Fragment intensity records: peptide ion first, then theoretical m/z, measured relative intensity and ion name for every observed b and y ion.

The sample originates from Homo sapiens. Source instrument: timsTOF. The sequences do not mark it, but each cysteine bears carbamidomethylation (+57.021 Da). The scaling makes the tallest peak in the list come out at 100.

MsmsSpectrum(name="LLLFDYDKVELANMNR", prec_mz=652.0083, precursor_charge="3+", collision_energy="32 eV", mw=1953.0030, mz_array=[227.175, 340.259, 420.202, 487.328, 534.245, 537.790, 595.303, 602.355, 605.282, 618.829, 676.835, 718.366, 734.348, 765.418, 767.911, 807.883, 847.409, 864.425, 920.967, 946.477, 1008.540, 1074.572, 1189.599, 1352.663], intensity_array=[25, 45, 32, 29, 32, 46, 34, 28, 44, 36, 27, 40, 27, 12, 29, 79, 47, 100, 35, 18, 44, 16, 16, 9], ion=["b2", "b3", "y3", "b4", "y4", "y9²⁺", "y10²⁺", "b5", "y5", "b10²⁺", "y11²⁺", "y6", "y12²⁺", "b6", "b13²⁺", "y13²⁺", "y7", "y14²⁺", "y15²⁺", "y8", "b8", "y9", "y10", "y11"])

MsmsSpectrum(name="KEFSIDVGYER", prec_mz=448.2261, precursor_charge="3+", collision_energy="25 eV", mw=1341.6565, mz_array=[258.145, 304.162, 405.213, 438.727, 467.225, 492.245, 524.246, 605.329, 623.315, 720.356, 738.342, 819.425, 876.446], intensity_array=[10, 26, 7, 12, 41, 21, 100, 35, 43, 68, 18, 7, 10], ion=["b2", "y2", "b3", "b8²⁺", "y3", "b4", "y4", "b5", "y5", "b6", "y6", "b7", "b8"])

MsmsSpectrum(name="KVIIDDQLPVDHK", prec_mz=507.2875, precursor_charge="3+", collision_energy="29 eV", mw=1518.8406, mz_array=[284.172, 298.164, 341.255, 399.199, 463.271, 498.267, 569.366, 590.304, 595.320, 618.845, 646.846, 684.393, 696.380, 708.404, 812.451, 836.462, 925.535, 1179.600], intensity_array=[40, 75, 60, 32, 60, 45, 51, 31, 100, 73, 33, 20, 29, 27, 50, 19, 28, 31], ion=["y2", "y5²⁺", "b3", "y3", "b8²⁺", "y4", "b5", "y10²⁺", "y5", "b11²⁺", "y11²⁺", "b6", "y12²⁺", "y6", "b7", "y7", "b8", "y10"])

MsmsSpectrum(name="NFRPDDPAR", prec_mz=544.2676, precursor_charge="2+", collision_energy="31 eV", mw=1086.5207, mz_array=[262.119, 343.209, 418.220, 458.236, 515.273, 573.263, 630.299, 670.315, 745.326, 842.379, 913.416], intensity_array=[16, 100, 31, 14, 20, 11, 44, 24, 88, 11, 16], ion=["b2", "y3", "b3", "y4", "b4", "y5", "b5", "y6", "b6", "b7", "b8"])